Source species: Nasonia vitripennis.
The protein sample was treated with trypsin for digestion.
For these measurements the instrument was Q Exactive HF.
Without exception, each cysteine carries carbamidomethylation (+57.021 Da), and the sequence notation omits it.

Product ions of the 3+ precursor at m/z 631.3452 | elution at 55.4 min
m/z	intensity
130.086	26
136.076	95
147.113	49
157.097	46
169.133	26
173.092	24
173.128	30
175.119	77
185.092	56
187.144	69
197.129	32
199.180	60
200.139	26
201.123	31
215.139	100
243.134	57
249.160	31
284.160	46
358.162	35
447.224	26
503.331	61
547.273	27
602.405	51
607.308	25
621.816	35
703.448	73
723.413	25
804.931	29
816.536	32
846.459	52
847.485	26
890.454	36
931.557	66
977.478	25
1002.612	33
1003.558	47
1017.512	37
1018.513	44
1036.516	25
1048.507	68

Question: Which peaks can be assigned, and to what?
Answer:
mz,ion
175.12,y1
503.33,y4
602.41,y5
703.45,y6
816.54,y7
931.56,y8
804.93,y14²⁺
185.09,b2
284.16,b3
447.22,b4
157.10,a2
169.13,PV-CO internal
173.09,TA internal
173.13,TV-CO internal
187.14,LT-CO internal
197.13,PV internal
201.12,TV internal
215.14,LT internal
136.08,imm Y

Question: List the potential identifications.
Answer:
- SPVYIDNTADLTVTVKR	99%